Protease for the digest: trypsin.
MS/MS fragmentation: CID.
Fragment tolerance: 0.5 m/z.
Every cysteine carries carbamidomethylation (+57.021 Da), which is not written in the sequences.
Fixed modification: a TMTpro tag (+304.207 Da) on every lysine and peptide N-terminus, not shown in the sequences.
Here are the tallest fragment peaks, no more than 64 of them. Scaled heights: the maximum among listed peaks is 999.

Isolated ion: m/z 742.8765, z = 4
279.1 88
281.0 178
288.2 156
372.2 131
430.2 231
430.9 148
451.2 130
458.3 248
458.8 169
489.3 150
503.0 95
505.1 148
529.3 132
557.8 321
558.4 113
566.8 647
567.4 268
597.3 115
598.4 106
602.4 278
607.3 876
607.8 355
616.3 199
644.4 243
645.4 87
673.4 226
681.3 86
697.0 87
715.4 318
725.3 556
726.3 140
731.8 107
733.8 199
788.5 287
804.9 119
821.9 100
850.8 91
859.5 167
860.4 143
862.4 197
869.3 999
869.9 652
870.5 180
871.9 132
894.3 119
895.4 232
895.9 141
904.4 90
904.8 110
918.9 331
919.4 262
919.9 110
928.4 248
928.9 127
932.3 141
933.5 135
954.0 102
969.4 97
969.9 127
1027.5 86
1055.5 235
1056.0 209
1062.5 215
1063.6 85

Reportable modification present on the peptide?
Yes. To be listed: oxidation on M19.

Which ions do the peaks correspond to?
288.2 [y2] | 458.3 [y4] | 489.3 [b2] | 529.3 [y5] | 566.8 [b9(2+)] | 602.4 [b3] | 644.4 [y6] | 645.4 [y6 M+1] | 673.4 [b4] | 715.4 [y7] | 788.5 [b5] | 804.9 [y15(2+)] | 859.5 [b6] | 862.4 [y8] | 869.3 [y16(2+)] | 904.4 [b15(2+)] | 918.9 [y17(2+)] | 933.5 [y9] | 954.0 [b16(2+)] | 969.9 [y18(2+)] | 1027.5 [y19(2+)] | 1055.5 [y20(2+)] | 1062.5 [y10] | 1063.6 [y10 M+1]

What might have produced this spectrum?
LALADAGDTVEDANFVEAM[Oxidation]ADAGILR
Chance of being right: 0.99